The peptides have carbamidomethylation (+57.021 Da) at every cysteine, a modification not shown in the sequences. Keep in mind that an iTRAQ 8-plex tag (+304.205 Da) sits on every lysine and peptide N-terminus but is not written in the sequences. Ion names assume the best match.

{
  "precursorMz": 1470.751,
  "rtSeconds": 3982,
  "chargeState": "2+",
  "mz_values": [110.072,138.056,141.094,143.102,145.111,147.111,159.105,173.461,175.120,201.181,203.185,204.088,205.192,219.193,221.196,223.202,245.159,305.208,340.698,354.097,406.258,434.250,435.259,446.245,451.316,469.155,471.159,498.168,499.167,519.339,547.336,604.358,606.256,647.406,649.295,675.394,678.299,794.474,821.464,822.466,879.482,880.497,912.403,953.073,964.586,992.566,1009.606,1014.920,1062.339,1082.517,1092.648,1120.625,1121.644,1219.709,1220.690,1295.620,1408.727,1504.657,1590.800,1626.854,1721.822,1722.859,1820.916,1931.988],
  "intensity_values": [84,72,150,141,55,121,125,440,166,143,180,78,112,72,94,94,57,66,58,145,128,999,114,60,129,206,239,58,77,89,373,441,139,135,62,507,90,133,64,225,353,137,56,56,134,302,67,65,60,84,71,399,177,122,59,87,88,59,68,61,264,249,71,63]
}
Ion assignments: 175.12 -> y1 +R, 912.40 -> y7, 1082.52 -> y9 +GL, 1295.62 -> y12 +GGV, 1408.73 -> y13 +L, 1721.82 -> y16 +PSE, 1820.92 -> y17 +V, 434.25 -> b1 +E, 547.34 -> b2 +L, 604.36 -> b3 +G, 675.39 -> b4 +A, 822.47 -> b5 +F, 879.48 -> b6 +G, 992.57 -> b7 +L, 1120.63 -> b8 +Q, 1219.71 -> b9 +V, 406.26 -> a1, 519.34 -> a2, 647.41 -> a4, 794.47 -> a5
Suggested sequence: ELGAFGLQVPSELGGVGLCNTQYAR (99%)
Modifications: only the fixed ones
Calculated mass: 2939.5118 Da
Share of listed intensity explained: 51%
Cleavages seen: 14 of 24
From protein: Very long-chain specific acyl-CoA dehydrogenase, mitochondrial (ACADVL, A0A0B8RTA8)
Taxon: Sus scrofa
Observed mass: 2939.487 Da
Residues whose order the peaks leave open: P10-E12, G14-V16, G17-L18, C19-A24

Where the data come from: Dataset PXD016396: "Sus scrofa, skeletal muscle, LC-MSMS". The sample was prepared from Sus scrofa domesticus. The sample: run type: fraction series; strain: Duroc x Landrace x Large White crossbred; material: longissimus dorsi skeletal muscle; multiplexed diets: control (1.31% lysine), lysine deficiency (0.83% lysine), lysine rescue, pooled reference; fraction: 10. enzyme=trypsin. Data were collected with HCD fragmentation on Orbitrap Fusion.